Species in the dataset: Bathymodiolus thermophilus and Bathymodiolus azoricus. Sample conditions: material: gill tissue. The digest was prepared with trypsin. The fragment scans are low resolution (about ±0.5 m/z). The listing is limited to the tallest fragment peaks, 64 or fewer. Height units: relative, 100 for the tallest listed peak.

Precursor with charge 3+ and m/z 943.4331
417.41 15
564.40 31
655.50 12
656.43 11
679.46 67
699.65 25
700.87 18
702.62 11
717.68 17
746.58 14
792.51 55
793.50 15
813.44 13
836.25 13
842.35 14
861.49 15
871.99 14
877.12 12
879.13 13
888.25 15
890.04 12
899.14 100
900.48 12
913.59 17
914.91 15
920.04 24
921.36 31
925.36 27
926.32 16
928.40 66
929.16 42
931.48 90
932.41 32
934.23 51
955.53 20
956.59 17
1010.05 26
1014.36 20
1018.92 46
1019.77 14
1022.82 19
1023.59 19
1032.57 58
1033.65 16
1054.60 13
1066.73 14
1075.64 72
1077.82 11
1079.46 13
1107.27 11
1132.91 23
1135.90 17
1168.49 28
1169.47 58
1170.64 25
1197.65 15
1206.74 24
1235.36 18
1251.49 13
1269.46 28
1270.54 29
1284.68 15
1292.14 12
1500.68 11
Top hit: EHFQELFTPQADTDDVYIDFGNAR [secure, 99%]
Monoisotopic mass: 2827.2726 Da
Observed mass: 2827.277 Da
Stretches of unproven order: E1-E5, L6-F7, P9-A11, D12-T13, A23-R24
Peaks accounted for:
417.41 15 y4
564.40 31 y5
655.50 12 ?
656.43 11 ?
679.46 67 y6
699.65 25 ?
700.87 18 ?
702.62 11 ?
717.68 17 ?
746.58 14 ?
792.51 55 y7
793.50 15 y7 13C
813.44 13 ?
836.25 13 ?
842.35 14 ?
861.49 15 ?
871.99 14 ?
877.12 12 ?
879.13 13 b15-H2O^2+
888.25 15 b15^2+
890.04 12 ?
899.14 100 y16^2+
900.48 12 ?
913.59 17 b7-H2O
914.91 15 ?
920.04 24 ?
921.36 31 ?
925.36 27 ?
926.32 16 ?
928.40 66 b16-H2O^2+
929.16 42 ?
931.48 90 b7
932.41 32 b7 13C
934.23 51 ?
955.53 20 y8
956.59 17 ?
1010.05 26 b17-H2O^2+
1014.36 20 ?
1018.92 46 b17^2+
1019.77 14 ?
1022.82 19 ?
1023.59 19 ?
1032.57 58 b8
1033.65 16 b8 13C
1054.60 13 y9
1066.73 14 b18-H2O^2+
1075.64 72 b18^2+
1077.82 11 ?
1079.46 13 y19^2+
1107.27 11 ?
1132.91 23 ?
1135.90 17 ?
1168.49 28 ?
1169.47 58 y10
1170.64 25 y10 13C
1197.65 15 b20-H2O^2+
1206.74 24 b20^2+
1235.36 18 b21^2+
1251.49 13 ?
1269.46 28 ?
1270.54 29 ?
1284.68 15 y11
1292.14 12 b22^2+
1500.68 11 y13